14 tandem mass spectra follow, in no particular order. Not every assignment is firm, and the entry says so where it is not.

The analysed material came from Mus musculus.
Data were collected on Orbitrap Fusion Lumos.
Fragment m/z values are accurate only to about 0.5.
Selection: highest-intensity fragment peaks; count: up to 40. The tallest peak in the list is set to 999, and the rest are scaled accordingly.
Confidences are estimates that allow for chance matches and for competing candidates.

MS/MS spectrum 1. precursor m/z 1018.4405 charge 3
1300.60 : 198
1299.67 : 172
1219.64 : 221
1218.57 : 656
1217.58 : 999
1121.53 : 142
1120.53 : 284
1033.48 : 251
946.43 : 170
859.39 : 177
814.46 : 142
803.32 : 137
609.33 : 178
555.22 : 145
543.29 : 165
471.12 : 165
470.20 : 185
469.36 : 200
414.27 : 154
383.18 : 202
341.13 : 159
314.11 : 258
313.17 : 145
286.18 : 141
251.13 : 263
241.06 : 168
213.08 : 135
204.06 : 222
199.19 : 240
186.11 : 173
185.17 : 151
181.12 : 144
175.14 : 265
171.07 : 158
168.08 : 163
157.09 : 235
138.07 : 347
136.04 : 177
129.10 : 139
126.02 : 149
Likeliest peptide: unidentified

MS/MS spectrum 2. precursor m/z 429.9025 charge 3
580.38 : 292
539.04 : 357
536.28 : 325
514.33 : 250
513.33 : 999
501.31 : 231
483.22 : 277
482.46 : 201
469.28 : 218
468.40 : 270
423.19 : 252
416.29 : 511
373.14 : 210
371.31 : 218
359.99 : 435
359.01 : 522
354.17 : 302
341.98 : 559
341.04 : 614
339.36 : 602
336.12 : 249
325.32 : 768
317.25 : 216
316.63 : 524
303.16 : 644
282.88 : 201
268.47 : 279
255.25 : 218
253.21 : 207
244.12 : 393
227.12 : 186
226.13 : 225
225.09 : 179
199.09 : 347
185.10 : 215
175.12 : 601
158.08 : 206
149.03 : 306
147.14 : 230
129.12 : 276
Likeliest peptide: LLRQS[+79.9663]PPLAGR (confidence 0.99)
Modifications: phosphorylation on S5
Explained intensity: 29%
Protein: Palmitoyltransferase ZDHHC5 (Zdhhc5, Q8VDZ4)
Fragment annotation:
y1-NH3: 158.08
y1: 175.12
a2: 199.09
y3: 303.16
y4: 416.29
y9-H3PO4^2+: 482.46
y5: 513.33
y5 13C: 514.33
b5-H3PO4: 580.38

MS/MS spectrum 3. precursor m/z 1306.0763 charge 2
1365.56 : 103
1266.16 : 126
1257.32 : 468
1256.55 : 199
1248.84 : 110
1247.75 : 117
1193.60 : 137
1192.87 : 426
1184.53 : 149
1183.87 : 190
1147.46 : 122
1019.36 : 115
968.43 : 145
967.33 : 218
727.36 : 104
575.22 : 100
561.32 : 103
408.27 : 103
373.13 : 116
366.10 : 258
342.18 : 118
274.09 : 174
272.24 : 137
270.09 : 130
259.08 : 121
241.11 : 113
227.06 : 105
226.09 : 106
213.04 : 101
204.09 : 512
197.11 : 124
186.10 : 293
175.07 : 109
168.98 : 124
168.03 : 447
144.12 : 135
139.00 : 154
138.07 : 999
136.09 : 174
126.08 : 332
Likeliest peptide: unknown

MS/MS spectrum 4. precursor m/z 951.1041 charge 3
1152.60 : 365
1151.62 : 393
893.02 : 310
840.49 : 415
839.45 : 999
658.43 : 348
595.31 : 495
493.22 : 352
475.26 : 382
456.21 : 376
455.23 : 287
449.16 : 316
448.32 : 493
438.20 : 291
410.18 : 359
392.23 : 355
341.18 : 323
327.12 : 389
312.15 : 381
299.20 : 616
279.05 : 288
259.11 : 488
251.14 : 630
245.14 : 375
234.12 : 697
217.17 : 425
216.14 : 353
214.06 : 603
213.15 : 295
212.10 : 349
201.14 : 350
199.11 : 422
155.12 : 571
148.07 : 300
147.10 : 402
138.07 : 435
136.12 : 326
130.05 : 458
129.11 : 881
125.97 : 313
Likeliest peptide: no confident match

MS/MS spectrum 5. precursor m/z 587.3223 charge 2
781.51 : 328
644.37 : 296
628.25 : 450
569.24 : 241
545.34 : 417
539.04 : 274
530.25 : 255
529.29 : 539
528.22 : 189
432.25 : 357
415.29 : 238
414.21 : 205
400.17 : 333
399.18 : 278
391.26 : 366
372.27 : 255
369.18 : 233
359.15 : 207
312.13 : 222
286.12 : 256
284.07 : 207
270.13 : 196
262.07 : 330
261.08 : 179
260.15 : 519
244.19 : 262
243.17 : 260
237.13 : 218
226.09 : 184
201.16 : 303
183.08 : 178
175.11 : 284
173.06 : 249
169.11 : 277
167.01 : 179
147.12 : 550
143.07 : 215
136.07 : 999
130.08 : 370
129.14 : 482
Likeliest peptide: none found

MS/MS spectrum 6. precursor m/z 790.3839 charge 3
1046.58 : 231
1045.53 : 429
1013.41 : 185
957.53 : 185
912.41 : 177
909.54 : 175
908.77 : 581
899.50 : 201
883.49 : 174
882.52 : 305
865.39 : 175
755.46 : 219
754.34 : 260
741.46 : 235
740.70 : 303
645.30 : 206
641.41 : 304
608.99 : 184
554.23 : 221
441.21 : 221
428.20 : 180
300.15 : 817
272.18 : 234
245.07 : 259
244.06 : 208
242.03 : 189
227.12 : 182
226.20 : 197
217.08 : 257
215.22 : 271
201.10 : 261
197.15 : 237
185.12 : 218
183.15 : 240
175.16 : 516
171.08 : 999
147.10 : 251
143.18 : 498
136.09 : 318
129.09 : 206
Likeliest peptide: unassigned

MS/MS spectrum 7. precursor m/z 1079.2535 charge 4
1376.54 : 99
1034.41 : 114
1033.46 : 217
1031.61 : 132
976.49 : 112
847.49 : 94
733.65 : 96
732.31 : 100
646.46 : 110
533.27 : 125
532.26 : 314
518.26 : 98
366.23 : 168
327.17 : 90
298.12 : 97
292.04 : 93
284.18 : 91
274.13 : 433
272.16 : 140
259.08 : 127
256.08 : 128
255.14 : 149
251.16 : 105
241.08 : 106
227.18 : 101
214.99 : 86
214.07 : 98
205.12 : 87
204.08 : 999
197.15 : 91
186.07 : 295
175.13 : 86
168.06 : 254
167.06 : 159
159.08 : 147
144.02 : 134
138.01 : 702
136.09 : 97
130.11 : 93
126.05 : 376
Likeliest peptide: unassigned

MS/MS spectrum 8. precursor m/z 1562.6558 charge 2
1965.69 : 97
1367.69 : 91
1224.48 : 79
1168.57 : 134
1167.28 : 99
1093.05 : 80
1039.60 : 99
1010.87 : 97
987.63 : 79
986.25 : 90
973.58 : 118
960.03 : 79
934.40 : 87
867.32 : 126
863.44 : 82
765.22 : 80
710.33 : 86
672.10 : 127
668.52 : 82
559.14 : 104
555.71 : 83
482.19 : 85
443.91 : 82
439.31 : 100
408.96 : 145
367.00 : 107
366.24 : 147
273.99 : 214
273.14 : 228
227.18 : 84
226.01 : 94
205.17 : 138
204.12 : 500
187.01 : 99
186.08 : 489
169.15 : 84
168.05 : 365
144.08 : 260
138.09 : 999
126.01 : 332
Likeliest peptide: none found

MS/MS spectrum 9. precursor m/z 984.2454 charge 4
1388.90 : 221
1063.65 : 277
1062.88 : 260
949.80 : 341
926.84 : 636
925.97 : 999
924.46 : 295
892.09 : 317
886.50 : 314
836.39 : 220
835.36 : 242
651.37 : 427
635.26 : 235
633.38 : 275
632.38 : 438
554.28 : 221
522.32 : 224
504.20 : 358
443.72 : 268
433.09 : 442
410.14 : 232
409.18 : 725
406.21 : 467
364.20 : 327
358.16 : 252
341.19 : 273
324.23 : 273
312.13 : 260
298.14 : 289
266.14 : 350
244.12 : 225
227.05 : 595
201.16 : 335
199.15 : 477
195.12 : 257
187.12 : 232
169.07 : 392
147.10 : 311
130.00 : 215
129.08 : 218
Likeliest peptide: no peptide assigned

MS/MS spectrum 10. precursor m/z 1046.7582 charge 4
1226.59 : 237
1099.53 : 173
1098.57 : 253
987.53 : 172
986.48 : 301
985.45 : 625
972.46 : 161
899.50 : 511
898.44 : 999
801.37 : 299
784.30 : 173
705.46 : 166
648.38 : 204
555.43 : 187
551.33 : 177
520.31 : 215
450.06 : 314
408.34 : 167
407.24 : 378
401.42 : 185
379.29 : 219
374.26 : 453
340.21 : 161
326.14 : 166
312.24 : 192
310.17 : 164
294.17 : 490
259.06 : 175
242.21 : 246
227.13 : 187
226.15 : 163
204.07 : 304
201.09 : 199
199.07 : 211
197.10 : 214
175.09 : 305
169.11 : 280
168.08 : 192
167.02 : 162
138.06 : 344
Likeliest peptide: no reliable match

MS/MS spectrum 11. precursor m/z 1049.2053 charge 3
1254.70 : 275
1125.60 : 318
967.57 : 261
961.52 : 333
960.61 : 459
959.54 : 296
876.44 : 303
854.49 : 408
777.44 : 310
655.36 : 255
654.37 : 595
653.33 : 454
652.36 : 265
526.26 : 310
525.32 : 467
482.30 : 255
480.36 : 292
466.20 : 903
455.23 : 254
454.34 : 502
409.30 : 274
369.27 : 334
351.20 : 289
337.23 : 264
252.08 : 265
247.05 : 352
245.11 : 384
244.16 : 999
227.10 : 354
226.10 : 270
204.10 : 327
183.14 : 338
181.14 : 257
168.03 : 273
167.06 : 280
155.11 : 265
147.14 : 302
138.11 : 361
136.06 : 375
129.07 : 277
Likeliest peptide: unidentified

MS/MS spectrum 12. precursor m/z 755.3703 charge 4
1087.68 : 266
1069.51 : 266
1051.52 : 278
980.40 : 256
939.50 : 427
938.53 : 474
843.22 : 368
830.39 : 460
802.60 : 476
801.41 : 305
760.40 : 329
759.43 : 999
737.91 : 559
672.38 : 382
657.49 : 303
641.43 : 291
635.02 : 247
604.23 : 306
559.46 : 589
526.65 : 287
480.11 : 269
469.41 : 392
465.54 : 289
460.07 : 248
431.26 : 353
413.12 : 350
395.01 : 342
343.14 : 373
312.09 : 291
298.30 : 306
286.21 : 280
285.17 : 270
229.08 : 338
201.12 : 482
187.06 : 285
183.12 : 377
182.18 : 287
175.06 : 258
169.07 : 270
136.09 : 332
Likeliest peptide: unidentified

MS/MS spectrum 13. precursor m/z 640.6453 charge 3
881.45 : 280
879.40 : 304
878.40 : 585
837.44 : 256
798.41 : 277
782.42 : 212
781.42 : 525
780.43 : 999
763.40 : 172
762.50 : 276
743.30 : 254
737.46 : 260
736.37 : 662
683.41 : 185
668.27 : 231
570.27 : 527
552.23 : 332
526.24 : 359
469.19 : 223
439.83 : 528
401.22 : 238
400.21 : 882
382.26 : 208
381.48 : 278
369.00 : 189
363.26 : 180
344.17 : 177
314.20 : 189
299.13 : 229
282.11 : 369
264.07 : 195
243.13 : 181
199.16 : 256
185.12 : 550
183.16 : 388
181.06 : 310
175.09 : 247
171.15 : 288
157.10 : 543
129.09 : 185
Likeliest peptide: LAGGQTSQPTTPLTS[+79.9663]PQR (confidence 0.95) or LAGGQTSQPTTPLT[+79.9663]SPQR (confidence 0.05)
Positional isomers that this scan does not fully resolve.
Modifications: phosphorylation on S15
Explained intensity: 52%
Protein: Ubiquitin conjugation factor E4 B (Ube4b, Q9ES00)
Fragment annotation for the first candidate:
a2 or y1-H2O: 157.10
y1: 175.09
b2: 185.12
b4: 299.13
y3: 400.21
y3 13C: 401.22
y7^2+: 439.83
y4-H3PO4: 469.19
b12^2+ or y5-H3PO4: 570.27
y5: 668.27
y6-H3PO4: 683.41
b8: 743.30
y14-H3PO4^2+: 762.50
y7-H3PO4: 780.43
y7: 878.40
y7 13C: 879.40
y8-H3PO4: 881.45

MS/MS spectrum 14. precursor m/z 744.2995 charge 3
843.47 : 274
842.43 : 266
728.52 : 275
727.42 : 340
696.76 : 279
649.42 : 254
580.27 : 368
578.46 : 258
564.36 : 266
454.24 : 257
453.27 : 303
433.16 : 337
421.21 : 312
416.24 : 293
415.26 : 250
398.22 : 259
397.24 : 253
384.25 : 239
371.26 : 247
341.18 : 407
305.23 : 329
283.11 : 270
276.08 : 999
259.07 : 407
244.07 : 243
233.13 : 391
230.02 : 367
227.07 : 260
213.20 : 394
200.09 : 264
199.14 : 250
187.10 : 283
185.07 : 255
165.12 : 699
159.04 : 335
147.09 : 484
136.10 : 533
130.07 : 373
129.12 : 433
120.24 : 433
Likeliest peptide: no confident match